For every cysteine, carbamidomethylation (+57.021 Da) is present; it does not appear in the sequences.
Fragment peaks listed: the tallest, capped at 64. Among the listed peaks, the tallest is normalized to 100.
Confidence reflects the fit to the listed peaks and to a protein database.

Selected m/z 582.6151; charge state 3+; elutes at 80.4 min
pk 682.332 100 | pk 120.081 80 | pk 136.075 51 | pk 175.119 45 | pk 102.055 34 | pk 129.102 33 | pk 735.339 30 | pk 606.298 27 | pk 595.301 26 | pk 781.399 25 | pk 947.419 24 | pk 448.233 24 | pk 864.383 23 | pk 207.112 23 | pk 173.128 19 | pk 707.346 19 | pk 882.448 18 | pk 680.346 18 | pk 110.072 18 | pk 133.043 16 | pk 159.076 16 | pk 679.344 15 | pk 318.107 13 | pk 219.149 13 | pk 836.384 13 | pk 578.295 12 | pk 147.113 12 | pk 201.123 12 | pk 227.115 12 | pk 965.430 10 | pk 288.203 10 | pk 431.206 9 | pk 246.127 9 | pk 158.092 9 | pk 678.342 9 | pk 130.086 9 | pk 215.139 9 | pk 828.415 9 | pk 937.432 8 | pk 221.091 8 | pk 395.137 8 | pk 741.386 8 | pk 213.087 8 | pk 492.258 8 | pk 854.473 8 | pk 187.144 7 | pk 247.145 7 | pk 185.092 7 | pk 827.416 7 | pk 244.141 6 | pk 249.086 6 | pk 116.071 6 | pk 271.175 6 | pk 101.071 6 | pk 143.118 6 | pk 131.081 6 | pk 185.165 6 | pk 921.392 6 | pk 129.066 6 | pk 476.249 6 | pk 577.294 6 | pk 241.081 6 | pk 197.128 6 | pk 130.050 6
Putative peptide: SRFTNEETVSFCLR (firm, 99%)
PTMs: only the fixed ones | Cleavages seen: 11 of 13 | Species: Homo sapiens | Neutral mass: 1744.823 Da
Ions assigned:
102.06: imm(E)
120.08: imm(F)
133.04: imm(C(cam))
158.09: y1-NH3+
173.13: int TV-CO
175.12: y1+
201.12: int TV
227.12: b2-NH3+
244.14: b2+
271.18: y2-NH3+
288.20: y2+
395.14: int SFC
431.21: y3-NH3+
448.23: y3+
492.26: b4+
577.29: y4-H2O+
595.30: y4+
606.30: b5+
682.33: y5+
707.35: a6+
735.34: b6+
781.40: y6+
836.38: a7+
864.38: b7+
882.45: y7+
937.43: a8+
947.42: b8-H2O+
965.43: b8+

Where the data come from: The sample was sourced from Homo sapiens. Experimental condition: material: peripheral blood mononuclear cells; treatment: untreated control; extract: cytoplasmic proteins; method: LC-MS/MS, Q Exactive. The proteins had been digested by trypsin. The peptide ions were fragmented by HCD.